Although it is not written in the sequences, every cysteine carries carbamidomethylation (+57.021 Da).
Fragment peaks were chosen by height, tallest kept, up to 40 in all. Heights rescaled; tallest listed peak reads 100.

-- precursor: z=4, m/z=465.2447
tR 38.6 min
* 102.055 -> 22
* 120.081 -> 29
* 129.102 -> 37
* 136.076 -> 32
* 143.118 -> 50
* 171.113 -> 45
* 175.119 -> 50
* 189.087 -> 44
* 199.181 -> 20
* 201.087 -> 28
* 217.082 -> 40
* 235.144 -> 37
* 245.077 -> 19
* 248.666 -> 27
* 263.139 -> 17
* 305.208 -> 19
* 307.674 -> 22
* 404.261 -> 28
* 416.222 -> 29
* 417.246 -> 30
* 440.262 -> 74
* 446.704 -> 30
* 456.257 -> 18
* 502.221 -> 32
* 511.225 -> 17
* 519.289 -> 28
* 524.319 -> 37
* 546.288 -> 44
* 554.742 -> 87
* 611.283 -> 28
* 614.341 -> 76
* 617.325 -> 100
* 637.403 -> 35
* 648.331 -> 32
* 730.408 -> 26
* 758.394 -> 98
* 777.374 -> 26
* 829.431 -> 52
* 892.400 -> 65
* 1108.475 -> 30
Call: GKQPLLLSEDEEDTKR - almost certain, 99%
PTMs: none; Molecular formula: C78H132N22O30; Matched intensity: 35%; Stretches of unproven order: G1-L5, T14-K15
Peak labels: immonium E = 102.055, y1+ = 175.119, y3+ = 404.261, y7++ = 446.704, y8-H2O++ = 502.221, y8++ = 511.225, y4+ = 519.289, b5+ = 524.319, y9++ = 554.742, y10++ = 611.283, b6+ = 637.403, y5+ = 648.331, y6+ = 777.374, y7+ = 892.400, y9+ = 1108.475

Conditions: The biological source of the sample is Homo sapiens. Conditions of this sample: material: bladder tissue; method: LC-MS/MS, Q Exactive HF. The experiment used HCD for fragmentation.